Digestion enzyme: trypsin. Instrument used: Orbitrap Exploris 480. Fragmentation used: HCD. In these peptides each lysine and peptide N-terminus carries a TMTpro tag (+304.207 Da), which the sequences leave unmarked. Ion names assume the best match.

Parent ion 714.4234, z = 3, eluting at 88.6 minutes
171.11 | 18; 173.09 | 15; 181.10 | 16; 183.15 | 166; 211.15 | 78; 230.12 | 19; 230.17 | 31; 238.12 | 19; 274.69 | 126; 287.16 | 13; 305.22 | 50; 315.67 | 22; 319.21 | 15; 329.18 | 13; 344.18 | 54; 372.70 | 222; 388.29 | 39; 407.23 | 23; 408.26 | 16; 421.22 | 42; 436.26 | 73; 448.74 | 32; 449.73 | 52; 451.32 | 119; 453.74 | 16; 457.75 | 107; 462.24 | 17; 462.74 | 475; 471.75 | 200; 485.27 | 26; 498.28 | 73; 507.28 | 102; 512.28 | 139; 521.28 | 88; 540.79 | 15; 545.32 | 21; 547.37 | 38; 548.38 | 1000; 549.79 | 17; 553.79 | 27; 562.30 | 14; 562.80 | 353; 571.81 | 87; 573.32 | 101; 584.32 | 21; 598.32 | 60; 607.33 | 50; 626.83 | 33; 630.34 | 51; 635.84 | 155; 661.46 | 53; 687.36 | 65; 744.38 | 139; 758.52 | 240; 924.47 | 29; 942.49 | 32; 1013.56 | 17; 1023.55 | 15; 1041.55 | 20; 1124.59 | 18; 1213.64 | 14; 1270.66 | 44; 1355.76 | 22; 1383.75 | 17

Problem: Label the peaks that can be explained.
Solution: 548.38 y2 | 462.74 b7-H2O++ | 562.80 b9-H2O++ | 758.52 y4 | 372.70 b5++ | 471.75 b7++ | 183.15 LP-CO internal | 635.84 b11++ | 512.28 b8-H2O++ | 744.38 b5 | 274.69 y2++ | 451.32 y1 | 573.32 b2 | 521.28 b8++ | 571.81 b9++ | 211.15 LP internal | 436.26 b1 | 687.36 b4 | 598.32 b10-H2O++ | 344.18 b4++ | 661.46 y3 | 630.34 b3 | 305.22 whole tag | 607.33 b10++ | 1270.66 b11 | 421.22 b6++ | 626.83 b11-H2O++ | 942.49 b7 | 924.47 b7-H2O | 315.67 b3++ | 1355.76 a12 | 545.32 a2 | 1041.55 b8 | 230.12 TAG internal | 1124.59 b9-H2O | 171.11 GL internal | 1013.56 a8 | 1383.75 b12 | 408.26 a1 | 173.09 TA internal | 1023.55 b8-H2O | 1213.64 b10 | 287.16 b2++ | 329.18 VTAG internal

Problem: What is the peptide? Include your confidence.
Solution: MHGGGPTVTAGLPLPK [0.99]

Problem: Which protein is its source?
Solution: C-1-tetrahydrofolate synthase, cytoplasmic (Mthfd1, Q922D8), residues 706 to 721.

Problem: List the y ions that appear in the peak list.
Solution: y1, y2, y3 and y4.

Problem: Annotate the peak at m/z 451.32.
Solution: The identity of the m/z 451.32 peak is y1: the last residue (K), charge 1+.

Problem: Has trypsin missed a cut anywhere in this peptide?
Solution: Zero.